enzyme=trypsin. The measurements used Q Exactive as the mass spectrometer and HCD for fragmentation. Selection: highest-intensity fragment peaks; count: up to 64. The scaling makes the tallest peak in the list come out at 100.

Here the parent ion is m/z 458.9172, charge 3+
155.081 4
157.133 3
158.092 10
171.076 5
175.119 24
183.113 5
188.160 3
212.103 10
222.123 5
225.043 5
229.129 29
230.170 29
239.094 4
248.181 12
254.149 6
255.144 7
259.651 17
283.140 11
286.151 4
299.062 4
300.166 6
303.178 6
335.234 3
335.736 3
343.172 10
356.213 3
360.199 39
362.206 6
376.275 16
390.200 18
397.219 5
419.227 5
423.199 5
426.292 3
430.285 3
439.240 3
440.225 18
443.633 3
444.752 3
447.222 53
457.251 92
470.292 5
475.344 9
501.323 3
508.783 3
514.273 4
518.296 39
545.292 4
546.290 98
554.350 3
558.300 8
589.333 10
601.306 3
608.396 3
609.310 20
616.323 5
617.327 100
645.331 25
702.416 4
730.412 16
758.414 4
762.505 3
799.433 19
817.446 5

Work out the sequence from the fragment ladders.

The uncharged mass of the precursor at m/z 458.9172 (3+) is 1373.730 Da.

Stepping through the y ions from the C-terminus, beginning from water plus a proton (19.018):
y1 175.119: +156.101 = R
y 303.178: +128.059 = a gap that may be Q, or A + G (this step gives no order)
y 360.199: +57.021 = G
y 457.251: +97.052 = P
y 558.300: +101.049 = T
y 645.331: +87.031 = S
y 758.414: +113.083 = L/I
What remains between the final y ion and the whole peptide (MH+)? 616.32 = unidentified residues

b series from the N-terminal end, starting value H+ (1.007):
b1 390.200: +389.193 = C(+57.02) with the terminal +229.16
b2 447.222: +57.022 = G
b3 546.290: +99.068 = V
b4 617.327: +71.037 = A
b5 730.412: +113.085 = L/I
b6 817.446: +87.034 = S

Putting the steps together: [TMT6plex]-C[Carbamidomethyl]GVALSTPG<gap 128.059>R. This is not a full sequence. I and L are not distinguished.

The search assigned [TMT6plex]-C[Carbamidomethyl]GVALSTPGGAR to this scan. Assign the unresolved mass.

Gap 128.059 -> GA (128.059)
The peptide's calculated mass is 1373.729 Da.

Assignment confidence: 99%
Annotation: 175.119 y1; 303.178 y3; 360.199 y4; 457.251 y5; 229.129 y5^2; 558.300 y6; 645.331 y7; 758.414 y8; 390.200 b1; 447.222 b2; 546.290 b3; 617.327 b4; 730.412 b5; 817.446 b6; 158.092 y1-17; 286.151 y3-17; 343.172 y4-17; 440.225 y5-17; 799.433 b6-18; 362.206 a1; 419.227 a2; 518.296 a3; 589.333 a4; 702.416 a5; 155.081 internal PG; 212.103 internal PGG; 283.140 internal PGGA; 230.170 tag ion